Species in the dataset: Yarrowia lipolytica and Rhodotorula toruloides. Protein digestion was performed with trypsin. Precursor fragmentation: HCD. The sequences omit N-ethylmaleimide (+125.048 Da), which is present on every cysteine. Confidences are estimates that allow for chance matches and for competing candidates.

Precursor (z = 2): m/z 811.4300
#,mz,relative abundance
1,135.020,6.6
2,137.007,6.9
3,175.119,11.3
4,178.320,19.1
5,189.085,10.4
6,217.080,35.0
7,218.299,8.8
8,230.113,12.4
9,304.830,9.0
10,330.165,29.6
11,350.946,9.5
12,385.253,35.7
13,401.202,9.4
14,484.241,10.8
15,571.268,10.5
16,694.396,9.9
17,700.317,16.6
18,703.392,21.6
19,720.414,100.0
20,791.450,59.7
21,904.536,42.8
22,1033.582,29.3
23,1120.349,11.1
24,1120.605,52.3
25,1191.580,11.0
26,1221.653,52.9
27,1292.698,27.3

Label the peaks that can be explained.
y1 +R 175.119, y3 +PI 385.253, y6 +PTH 720.414, y7 +A 791.450, y8 +L 904.536, y9 +E 1033.582, y10 +S 1120.605, y11 +T 1221.653, y12 +A 1292.698, y13++ +I 703.392, b2 +SE 217.080, b3 +I 330.165, b4 +A 401.202, b5-H2O 484.241, b6-H2O 571.268, b7-H2O 700.317, a2 189.085

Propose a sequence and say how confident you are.
SEIATSELAPTHPIR
Confidence: high